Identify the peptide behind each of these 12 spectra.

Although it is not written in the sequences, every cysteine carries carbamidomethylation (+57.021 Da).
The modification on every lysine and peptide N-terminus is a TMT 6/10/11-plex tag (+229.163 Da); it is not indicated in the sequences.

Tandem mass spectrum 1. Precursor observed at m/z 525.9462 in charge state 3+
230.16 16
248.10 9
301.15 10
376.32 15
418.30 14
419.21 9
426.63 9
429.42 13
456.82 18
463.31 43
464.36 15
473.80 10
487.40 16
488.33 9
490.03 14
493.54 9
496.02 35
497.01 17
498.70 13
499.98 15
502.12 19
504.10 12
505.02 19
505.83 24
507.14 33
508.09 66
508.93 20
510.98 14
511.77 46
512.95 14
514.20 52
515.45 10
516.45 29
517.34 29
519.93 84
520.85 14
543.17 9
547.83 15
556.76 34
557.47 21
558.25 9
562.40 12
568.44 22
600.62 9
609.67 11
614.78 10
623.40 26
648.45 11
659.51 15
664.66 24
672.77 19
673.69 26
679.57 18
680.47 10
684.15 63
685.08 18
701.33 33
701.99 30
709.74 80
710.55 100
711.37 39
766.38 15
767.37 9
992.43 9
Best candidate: AQRPQSCTSVGR [99%]
Protein's organism: Homo sapiens | Stretches of unproven order: P4-Q5, S6-T8
Matched peaks: {"519.93": "p-H2O 3+", "496.02": "y9 2+", "701.33": "b11 2+", "623.40": "b9 2+", "672.77": "b10 2+", "766.38": "y7", "418.30": "y4", "429.42": "b2", "301.15": "b1", "767.37": "y7 iso1"}

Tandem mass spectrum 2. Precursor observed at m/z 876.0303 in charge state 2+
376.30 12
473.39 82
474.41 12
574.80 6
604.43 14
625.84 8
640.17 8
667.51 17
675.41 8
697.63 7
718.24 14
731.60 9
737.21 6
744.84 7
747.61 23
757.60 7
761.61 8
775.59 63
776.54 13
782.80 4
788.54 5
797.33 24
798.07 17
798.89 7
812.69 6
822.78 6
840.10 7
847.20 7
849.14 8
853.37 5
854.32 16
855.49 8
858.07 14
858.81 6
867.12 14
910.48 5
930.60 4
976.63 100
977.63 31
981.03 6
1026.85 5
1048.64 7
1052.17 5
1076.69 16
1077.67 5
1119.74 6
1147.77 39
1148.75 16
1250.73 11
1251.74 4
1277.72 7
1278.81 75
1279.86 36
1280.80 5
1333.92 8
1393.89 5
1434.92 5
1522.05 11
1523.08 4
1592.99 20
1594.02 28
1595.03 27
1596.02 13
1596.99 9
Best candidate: STKPGFAMPK [99%]
Protein's organism: Homo sapiens | Stretches of unproven order: P4-F6
Matched peaks: {"976.63": "y7", "473.39": "y2", "1278.81": "b8", "775.59": "b3", "1147.77": "b7", "1279.86": "b8 iso1", "977.63": "y7 iso1", "747.61": "a3", "667.51": "y8 2+", "1148.75": "b7 iso1", "1076.69": "b6", "718.24": "y9 2+", "604.43": "y3", "867.12": "p-H2O 2+", "776.54": "b3 iso1", "474.41": "y2 iso1", "376.30": "y1", "1333.92": "y8", "675.41": "y4", "1048.64": "a6", "757.60": "b3-H2O", "1119.74": "a7", "1077.67": "b6 iso1", "1434.92": "y9"}

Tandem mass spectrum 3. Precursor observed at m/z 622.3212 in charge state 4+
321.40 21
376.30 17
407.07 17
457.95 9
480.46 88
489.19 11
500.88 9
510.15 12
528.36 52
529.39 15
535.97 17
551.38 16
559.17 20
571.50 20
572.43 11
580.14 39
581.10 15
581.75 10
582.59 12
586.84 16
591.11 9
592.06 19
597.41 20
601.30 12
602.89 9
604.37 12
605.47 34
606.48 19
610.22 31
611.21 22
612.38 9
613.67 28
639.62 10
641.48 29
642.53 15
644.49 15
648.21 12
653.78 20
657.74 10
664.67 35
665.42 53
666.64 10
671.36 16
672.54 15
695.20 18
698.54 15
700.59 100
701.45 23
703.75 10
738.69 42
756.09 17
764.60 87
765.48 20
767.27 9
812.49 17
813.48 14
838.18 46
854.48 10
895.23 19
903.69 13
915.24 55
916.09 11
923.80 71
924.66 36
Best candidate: GQIIGNFQAFDEDTGLPAHAR [90%]
Protein's organism: Homo sapiens | Stretches of unproven order: G1-I3, A9-L16, P17-R21
Matched peaks: {"700.59": "y13 2+", "764.60": "y14 2+", "923.80": "y17 2+", "528.36": "b3", "838.18": "y15 2+", "664.67": "y6 or y12 2+", "641.48": "b4", "895.23": "y16 2+", "812.49": "b6", "551.38": "y5", "642.53": "b4 iso1", "698.54": "b5", "529.39": "b3 iso1"}

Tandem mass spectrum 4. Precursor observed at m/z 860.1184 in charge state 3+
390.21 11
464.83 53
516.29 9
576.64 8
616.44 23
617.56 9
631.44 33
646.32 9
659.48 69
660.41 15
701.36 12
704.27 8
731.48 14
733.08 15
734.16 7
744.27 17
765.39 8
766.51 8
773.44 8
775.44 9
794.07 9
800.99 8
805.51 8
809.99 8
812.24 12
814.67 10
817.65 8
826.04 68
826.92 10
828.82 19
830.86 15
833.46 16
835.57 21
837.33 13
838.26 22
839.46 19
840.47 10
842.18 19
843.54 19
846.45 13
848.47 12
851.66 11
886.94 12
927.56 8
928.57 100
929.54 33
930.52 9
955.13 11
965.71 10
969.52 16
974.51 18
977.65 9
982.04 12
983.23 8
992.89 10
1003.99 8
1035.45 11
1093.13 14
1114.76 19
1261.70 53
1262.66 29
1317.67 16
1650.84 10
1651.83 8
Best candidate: TVSVPSEGQFPEYPPEGATK [90%]
Protein's organism: Homo sapiens | Stretches of unproven order: T1-V4, P5-Q9, P11-E12, P14-K20
Matched peaks: {"928.57": "y7", "659.48": "y10 2+", "1261.70": "b10", "464.83": "y7 2+", "631.44": "b10 2+", "1262.66": "b10 iso1", "616.44": "b4", "1114.76": "b9", "744.27": "b12 2+", "1317.67": "y10", "733.08": "y11 2+", "1093.13": "b19-H2O 2+", "982.04": "y16 2+", "1650.84": "b13", "617.56": "b4 iso1", "1651.83": "b13 iso1"}

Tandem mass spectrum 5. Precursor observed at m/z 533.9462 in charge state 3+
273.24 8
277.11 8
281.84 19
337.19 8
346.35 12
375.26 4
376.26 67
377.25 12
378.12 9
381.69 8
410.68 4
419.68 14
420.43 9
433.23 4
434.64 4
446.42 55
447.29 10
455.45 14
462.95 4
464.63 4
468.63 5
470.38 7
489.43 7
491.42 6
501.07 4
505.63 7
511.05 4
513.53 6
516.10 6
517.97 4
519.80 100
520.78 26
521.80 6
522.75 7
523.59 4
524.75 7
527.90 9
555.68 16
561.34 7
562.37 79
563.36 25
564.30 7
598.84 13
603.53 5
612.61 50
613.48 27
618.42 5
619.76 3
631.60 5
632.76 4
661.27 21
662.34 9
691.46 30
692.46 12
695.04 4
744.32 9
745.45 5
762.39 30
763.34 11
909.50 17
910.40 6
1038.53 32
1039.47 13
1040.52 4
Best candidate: GCDVTFEWK [99%]
Protein's organism: Homo sapiens | Stretches of unproven order: G1-V4
Matched peaks: {"519.80": "y6 2+ or b7 2+", "562.37": "y2", "376.26": "y1", "446.42": "b6-H2O 2+", "612.61": "b8 2+", "1038.53": "b7 or y6", "762.39": "b5", "691.46": "y3", "563.36": "y2 iso1", "661.27": "b4", "281.84": "y2 2+ or b3 2+", "909.50": "b6", "455.45": "b6 2+", "419.68": "y4 2+", "377.25": "y1 iso1", "692.46": "y3 iso1", "346.35": "y3 2+", "763.34": "b5 iso1", "662.34": "b4 iso1", "381.69": "b5 2+", "470.38": "y5 2+", "910.40": "b6 iso1"}

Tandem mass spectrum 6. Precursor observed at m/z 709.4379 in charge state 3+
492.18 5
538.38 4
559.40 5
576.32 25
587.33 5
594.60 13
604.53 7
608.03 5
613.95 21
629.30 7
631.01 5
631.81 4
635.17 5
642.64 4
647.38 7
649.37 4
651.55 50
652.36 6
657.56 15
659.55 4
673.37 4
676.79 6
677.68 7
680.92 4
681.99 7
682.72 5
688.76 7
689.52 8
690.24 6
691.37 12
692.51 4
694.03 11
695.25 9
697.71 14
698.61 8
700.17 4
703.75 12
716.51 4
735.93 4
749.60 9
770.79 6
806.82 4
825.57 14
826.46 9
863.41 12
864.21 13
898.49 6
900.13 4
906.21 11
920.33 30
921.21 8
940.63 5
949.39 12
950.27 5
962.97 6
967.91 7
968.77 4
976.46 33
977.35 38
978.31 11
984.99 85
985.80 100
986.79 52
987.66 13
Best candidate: KENKNPVNNLIR [99%]
Protein's organism: Homo sapiens | Stretches of unproven order: N3-K4, P6-V7
Matched peaks: {"651.55": "b5 2+ or b11 3+", "976.46": "b11 2+", "920.33": "b10 2+", "576.32": "b9 3+", "613.95": "b10 3+", "825.57": "y7", "594.60": "b4 2+", "863.41": "b9 2+", "703.75": "p-H2O 3+", "826.46": "y7 iso1", "749.60": "b7 2+", "629.30": "y5", "587.33": "b1", "559.40": "a1", "716.51": "b2"}

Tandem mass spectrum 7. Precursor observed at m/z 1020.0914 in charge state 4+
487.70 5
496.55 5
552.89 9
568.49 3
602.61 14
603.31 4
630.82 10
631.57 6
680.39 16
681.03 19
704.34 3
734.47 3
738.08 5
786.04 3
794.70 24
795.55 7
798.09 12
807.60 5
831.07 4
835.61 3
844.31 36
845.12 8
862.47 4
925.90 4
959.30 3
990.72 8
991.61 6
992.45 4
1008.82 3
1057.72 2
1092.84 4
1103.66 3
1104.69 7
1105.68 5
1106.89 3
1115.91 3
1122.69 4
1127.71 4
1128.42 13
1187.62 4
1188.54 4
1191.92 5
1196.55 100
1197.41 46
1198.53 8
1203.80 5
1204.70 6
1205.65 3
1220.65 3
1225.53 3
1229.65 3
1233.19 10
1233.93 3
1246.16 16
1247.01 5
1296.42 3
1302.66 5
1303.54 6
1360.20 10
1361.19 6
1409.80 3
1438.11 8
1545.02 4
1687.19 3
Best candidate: FMPVSSLIVGVDLVPIKPLPNVVTLQQDITTER [99%]
Protein's organism: Homo sapiens | Stretches of unproven order: F1-V4, S5-I8, D12-L13, P15-K17, P18-L19, P20-V23, D28-R33
Matched peaks: {"1196.55": "y19 2+", "844.31": "b14 2+", "794.70": "b13 2+", "1246.16": "y20 2+", "680.39": "b11 2+", "798.09": "y19 3+", "1360.20": "y22 2+", "630.82": "b10 2+", "1233.19": "b19 2+", "1438.11": "y24 2+", "990.72": "y8", "1104.69": "b8", "1204.70": "y10", "807.60": "y14 2+", "1105.68": "b8 iso1", "1203.80": "b9", "862.47": "y7", "1127.71": "b17 2+", "734.47": "y6", "1205.65": "y10 iso1", "1687.19": "b14", "1103.66": "y9", "704.34": "b4"}

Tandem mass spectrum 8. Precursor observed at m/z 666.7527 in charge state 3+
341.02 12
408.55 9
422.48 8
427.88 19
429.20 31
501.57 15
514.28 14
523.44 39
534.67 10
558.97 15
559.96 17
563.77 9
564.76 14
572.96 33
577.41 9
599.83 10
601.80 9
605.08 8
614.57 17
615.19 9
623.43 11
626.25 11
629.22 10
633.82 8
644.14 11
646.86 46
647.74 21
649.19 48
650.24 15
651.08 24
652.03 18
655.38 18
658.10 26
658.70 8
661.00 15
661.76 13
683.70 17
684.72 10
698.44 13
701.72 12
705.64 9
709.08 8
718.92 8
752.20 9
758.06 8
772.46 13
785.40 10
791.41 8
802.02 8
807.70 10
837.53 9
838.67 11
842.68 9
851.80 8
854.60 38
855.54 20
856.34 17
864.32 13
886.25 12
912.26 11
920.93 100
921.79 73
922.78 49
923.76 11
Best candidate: KQQTTVPQKPR [95%]
Protein's organism: Homo sapiens | Stretches of unproven order: K1-Q3, P7-K9, P10-R11
Matched peaks: {"523.44": "b5 2+", "854.60": "y5", "572.96": "b6 2+", "855.54": "y5 iso1", "427.88": "y5 2+", "661.00": "p-H2O 3+", "864.32": "b9 2+", "422.48": "b3 2+"}

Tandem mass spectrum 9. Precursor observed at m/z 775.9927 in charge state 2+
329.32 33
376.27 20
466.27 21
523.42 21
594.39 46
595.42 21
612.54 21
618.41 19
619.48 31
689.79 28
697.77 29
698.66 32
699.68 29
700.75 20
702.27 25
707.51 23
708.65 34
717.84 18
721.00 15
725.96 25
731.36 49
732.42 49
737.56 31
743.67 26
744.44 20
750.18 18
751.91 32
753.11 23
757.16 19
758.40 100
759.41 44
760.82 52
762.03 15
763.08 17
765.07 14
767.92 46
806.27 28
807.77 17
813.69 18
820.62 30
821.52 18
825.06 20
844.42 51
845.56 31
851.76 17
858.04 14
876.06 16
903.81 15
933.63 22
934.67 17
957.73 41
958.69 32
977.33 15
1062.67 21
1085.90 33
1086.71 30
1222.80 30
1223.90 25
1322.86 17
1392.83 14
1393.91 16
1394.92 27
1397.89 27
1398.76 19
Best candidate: VHQLLLQNK [99%]
Protein's organism: Homo sapiens | Stretches of unproven order: Q7-N8
Matched peaks: {"844.42": "y5", "731.36": "y4", "594.39": "b3", "957.73": "y6", "1085.90": "y7", "329.32": "b1", "958.69": "y6 iso1", "845.56": "y5 iso1", "820.62": "b5", "1222.80": "y8", "1223.90": "y8 iso1", "707.51": "b4", "933.63": "b6", "466.27": "b2", "595.42": "b3 iso1", "376.27": "y1", "618.41": "y3", "821.52": "b5 iso1", "934.67": "b6 iso1"}

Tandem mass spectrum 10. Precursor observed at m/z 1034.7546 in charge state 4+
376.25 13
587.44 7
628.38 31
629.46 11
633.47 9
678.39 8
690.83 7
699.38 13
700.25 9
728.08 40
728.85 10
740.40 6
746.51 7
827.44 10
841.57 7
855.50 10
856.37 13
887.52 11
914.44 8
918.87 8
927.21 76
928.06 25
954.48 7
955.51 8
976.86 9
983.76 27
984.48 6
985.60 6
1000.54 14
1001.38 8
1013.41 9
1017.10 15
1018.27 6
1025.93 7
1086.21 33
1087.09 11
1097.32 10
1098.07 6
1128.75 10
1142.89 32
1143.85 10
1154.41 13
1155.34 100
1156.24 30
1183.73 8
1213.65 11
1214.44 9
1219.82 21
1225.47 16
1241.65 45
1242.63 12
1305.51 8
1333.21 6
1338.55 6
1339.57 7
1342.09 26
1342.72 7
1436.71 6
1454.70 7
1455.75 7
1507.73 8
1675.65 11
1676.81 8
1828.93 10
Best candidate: VEEADGGLQINVDEEPFVLPPAGEMEQDAQAPDLQR [90%]
Protein's organism: Homo sapiens | Stretches of unproven order: V1-E3, A4-G7, Q9-I10, D13-E14, P16-V18, P20-Q27, D28-A29, P32-R36
Matched peaks: {"1155.34": "y21 2+", "927.21": "y17 2+", "1241.65": "b10", "728.08": "b12 2+", "1086.21": "b18 2+", "1142.89": "b19 2+", "628.38": "y5", "983.76": "y18 2+", "1342.09": "y24 2+", "1219.82": "y22 2+", "1000.54": "b8", "699.38": "y6", "1242.63": "b10 iso1", "887.52": "b7", "1213.65": "a10", "629.46": "y5 iso1", "827.44": "y7", "1013.41": "y9", "678.39": "b11 2+", "1001.38": "b8 iso1", "914.44": "b15 2+", "1455.75": "b12 iso1", "1454.70": "b12", "587.44": "b3", "1436.71": "b12-H2O"}

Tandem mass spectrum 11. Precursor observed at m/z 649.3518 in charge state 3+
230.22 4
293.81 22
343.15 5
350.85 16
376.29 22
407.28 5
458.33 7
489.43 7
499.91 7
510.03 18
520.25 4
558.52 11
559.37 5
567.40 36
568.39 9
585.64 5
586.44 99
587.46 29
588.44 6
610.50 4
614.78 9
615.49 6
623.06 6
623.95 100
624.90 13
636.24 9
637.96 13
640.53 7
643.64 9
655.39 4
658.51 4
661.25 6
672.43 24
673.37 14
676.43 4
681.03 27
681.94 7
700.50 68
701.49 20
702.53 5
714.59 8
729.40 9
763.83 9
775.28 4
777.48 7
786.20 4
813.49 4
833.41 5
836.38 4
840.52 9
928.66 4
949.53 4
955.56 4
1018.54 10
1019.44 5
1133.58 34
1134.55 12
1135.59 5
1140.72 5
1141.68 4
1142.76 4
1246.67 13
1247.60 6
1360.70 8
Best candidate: AGDISCNADINPLK [99%]
Protein's organism: Homo sapiens | Stretches of unproven order: A1-C6, N7-A8
Matched peaks: {"623.95": "b10 2+", "586.44": "y3", "700.50": "y4", "567.40": "b9 2+", "1133.58": "b9", "587.46": "y3 iso1", "681.03": "y10 2+ or b11 2+", "376.29": "y1", "293.81": "y3 2+ or b4 2+", "701.49": "y4 iso1", "510.03": "b8 2+", "350.85": "y4 2+", "1246.67": "b10", "1134.55": "b9 iso1", "558.52": "b9-H2O 2+", "1018.54": "b8", "729.40": "b12 2+", "643.64": "p-H2O 3+", "614.78": "b10-H2O 2+", "1360.70": "b11 or y10", "489.43": "y2", "1247.60": "b10 iso1", "407.28": "y5 2+", "1019.44": "b8 iso1", "833.41": "b6", "813.49": "y5", "655.39": "b5-H2O", "928.66": "y6"}

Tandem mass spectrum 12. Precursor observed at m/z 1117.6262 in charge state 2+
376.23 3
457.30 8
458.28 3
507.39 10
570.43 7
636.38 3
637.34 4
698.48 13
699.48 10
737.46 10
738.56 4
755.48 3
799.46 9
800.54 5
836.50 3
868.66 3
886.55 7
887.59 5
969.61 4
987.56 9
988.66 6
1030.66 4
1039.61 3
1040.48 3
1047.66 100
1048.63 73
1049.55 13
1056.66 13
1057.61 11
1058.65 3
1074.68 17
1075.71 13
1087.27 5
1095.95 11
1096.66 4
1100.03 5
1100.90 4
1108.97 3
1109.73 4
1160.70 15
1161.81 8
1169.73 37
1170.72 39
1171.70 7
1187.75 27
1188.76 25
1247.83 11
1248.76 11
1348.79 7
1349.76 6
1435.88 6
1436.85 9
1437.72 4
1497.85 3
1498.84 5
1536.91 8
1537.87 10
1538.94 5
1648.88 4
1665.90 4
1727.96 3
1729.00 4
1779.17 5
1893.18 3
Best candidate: LNLQTSTSIPNVTEMK [99%]
Protein's organism: Homo sapiens | Stretches of unproven order: L1-N2, P10-N11
Matched peaks: {"1047.66": "y7", "1048.63": "y7 iso1", "1170.72": "b9-NH3", "1169.73": "b9-H2O", "1187.75": "b9", "1188.76": "b9 iso1", "1074.68": "b8", "1160.70": "y8", "1075.71": "b8 iso1", "698.48": "b4", "1056.66": "b8-H2O", "1247.83": "y9", "1248.76": "y9 iso1", "737.46": "y4", "507.39": "y2", "799.46": "b5", "987.56": "b7", "457.30": "b2", "1161.81": "y8 iso1", "1536.91": "y12", "1171.70": "b9-NH3 iso1", "1348.79": "y10", "886.55": "b6", "570.43": "b3", "1435.88": "y11", "988.66": "b7 iso1", "1349.76": "y10 iso1", "887.59": "b6 iso1", "800.54": "b5 iso1", "1030.66": "y7-NH3", "969.61": "b7-H2O", "738.56": "y4 iso1", "458.28": "b2 iso1", "636.38": "y3", "1497.85": "b12", "836.50": "y5", "1727.96": "b14", "376.23": "y1", "868.66": "b6-H2O"}

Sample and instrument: The origin of the sample is Homo sapiens. Proximity-labeling proteomics compared the interaction partners of the closely related G protein subunits Gαi1 and Gαi2 to explain why Gαi1 engages targets such as PDZ-RhoGEF more strongly. Labeled proteins were digested on bead, multiplexed with TMT 11-plex and fractionated, so each run mixes all conditions. On-bead tryptic digestion of proximity-labeled proteins, TMT 11-plex labeling, high-pH reversed-phase fractionation into eight fractions; nanoLC C18 50 cm, Orbitrap Fusion with multinotch SPS-MS3 quantitation. Enzymatic digestion was performed using trypsin. Precursors were fragmented using CID; instrument: Orbitrap Fusion. MS2 resolution: low (0.5 m/z tolerance).